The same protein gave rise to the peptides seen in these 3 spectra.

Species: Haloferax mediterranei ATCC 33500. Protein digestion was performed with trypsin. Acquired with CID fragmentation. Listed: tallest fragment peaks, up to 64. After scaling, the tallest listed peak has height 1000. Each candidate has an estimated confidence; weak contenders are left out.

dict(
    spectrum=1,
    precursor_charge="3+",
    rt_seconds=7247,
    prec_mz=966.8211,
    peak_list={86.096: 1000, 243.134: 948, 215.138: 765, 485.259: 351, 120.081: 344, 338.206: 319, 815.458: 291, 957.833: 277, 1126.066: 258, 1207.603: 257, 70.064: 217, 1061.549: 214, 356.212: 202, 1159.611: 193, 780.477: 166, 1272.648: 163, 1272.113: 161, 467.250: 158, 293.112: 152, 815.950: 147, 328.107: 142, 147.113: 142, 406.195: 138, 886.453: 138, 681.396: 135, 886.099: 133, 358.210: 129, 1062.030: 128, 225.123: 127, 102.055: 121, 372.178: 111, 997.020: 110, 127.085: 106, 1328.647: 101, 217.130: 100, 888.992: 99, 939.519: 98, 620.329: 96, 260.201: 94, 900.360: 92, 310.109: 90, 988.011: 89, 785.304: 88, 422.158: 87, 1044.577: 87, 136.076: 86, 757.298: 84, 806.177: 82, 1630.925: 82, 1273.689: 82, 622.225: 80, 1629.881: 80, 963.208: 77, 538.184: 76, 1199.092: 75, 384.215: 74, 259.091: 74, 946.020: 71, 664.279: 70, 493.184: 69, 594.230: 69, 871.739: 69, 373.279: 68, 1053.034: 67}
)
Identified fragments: imm P = 70.064, imm L/I = 86.096, a1 = 102.055, imm F = 120.081, imm Y = 136.076, y1 = 147.113, a2 = 215.138, b2-H2O = 225.123, b2 = 243.134, int EE = 259.091, y2 = 260.201, int EY = 293.112, b3-H2O = 338.206, b3 = 356.212, int PFL = 358.210, y3 = 373.279, int LEY = 406.195, int EYE = 422.158, b4-H2O = 467.250, b4 = 485.259, y6 = 681.396, y7 = 780.477, y14^2 = 815.458, y15^2 = 888.992, y16^2 = 939.519, y17-H2O^2 = 988.011, y17^2 = 997.020, y9 = 1044.577, y18-NH3^2 = 1053.034, y18^2 = 1061.549, y19^2 = 1126.066, y10 = 1159.611, y20-NH3^2 = 1199.092, y20^2 = 1207.603, y21^2 = 1272.113, y22^2 = 1328.647, y14 = 1629.881
Best candidate: EILEYEEDTFPFLLDTYVGNHLLK
How sure: 99%

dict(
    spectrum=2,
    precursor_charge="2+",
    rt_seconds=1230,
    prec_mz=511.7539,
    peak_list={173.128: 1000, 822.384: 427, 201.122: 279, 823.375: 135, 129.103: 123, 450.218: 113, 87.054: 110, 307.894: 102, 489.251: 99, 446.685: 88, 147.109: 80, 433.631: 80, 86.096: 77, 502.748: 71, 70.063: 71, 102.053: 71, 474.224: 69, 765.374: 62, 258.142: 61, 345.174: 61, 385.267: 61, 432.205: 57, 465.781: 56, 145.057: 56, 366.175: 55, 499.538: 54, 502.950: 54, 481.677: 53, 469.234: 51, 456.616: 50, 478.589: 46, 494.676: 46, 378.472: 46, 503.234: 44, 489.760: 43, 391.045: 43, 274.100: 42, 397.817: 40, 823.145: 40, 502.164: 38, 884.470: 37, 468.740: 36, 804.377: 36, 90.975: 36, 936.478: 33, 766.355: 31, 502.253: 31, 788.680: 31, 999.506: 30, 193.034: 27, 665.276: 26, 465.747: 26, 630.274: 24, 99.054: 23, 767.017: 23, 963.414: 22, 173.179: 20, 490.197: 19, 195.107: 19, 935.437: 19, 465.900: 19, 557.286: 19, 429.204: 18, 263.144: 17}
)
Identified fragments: imm L/I = 86.096, y1-H2O = 129.103, a2 = 173.128, b2 = 201.122, b3 = 258.142, int GSE = 274.100, b4 = 345.174, y4-H2O = 432.205, y4 = 450.218, b5 = 474.224, parent-H2O^2 = 502.748, parent-NH3^2 = 503.234, y7 = 765.374, y8-H2O = 804.377, y8 = 822.384
Best candidate: SLGSEVSTDK
How sure: 98%

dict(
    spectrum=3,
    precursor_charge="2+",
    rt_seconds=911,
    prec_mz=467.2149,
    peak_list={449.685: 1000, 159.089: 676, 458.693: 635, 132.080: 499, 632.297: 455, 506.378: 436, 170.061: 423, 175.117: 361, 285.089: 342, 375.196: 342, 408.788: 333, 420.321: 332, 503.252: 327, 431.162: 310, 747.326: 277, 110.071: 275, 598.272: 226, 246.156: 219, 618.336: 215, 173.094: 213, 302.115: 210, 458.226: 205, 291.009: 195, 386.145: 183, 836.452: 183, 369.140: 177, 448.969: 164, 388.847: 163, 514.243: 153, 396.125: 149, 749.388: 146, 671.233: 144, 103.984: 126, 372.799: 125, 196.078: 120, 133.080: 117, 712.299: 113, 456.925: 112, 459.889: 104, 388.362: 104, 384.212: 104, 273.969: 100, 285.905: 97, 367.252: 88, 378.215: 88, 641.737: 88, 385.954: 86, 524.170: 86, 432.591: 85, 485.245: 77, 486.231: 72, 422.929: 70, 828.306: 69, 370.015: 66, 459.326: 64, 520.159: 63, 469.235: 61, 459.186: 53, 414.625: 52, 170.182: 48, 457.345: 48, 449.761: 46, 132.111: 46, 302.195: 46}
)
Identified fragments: imm W = 159.089, y1 = 175.117, y2 = 246.156, b2 = 302.115, y3 = 375.196, b3 = 431.162, parent-NH3^2 = 458.693, y4-H2O = 485.245, y4-NH3 = 486.231, y4 = 503.252, y5 = 632.297, b5-NH3 = 671.233, y6 = 747.326
Best candidate: WDEQEAR
How sure: 90%

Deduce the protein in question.
Nodulation protein (cysH, I3R3J2).

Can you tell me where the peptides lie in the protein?
EILEYEEDTFPFLLDTYVGNHLLK (144-167), WDEQEAR (189-195), SLGSEVSTDK (277-286).

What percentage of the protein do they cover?
The peptides cover 41 of the 323 residues, i.e. 13%.